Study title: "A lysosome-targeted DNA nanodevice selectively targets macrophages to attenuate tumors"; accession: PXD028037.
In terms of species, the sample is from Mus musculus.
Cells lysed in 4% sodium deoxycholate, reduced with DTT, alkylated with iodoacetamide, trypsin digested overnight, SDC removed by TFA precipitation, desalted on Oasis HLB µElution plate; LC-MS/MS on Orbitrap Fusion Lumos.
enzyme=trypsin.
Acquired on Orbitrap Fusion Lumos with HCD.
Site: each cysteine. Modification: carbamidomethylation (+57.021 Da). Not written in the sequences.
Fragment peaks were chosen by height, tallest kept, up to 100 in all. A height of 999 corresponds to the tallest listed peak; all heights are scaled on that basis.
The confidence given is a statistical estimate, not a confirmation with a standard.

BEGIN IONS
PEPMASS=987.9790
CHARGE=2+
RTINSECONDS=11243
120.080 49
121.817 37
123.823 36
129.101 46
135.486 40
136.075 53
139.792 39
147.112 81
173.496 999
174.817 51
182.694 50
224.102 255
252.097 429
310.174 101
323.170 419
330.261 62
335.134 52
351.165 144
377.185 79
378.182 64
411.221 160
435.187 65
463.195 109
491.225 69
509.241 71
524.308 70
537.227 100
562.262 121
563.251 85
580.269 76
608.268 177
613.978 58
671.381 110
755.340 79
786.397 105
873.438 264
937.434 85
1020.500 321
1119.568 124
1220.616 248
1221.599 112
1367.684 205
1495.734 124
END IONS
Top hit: N[-17.0265]GPVEGAFTVFSDFLTYK
Match confidence: likely
Competing matches: none
Precursor neutral mass: 1973.943 Da
Assignments:
y1: 147.112
y2: 310.174
y3: 411.221
y4: 524.308
y5: 671.381
y6: 786.397
y7: 873.438
y8: 1020.500
y9: 1119.568
y10: 1220.616
y11: 1367.684
y13: 1495.734
b3: 252.097
b4: 351.165
b6: 537.227
b7: 608.268
b8: 755.340
y1-H2O: 129.101
b10-H2O: 937.434
a3: 224.102
a4: 323.170
a7: 580.269
F immonium: 120.080
Y immonium: 136.075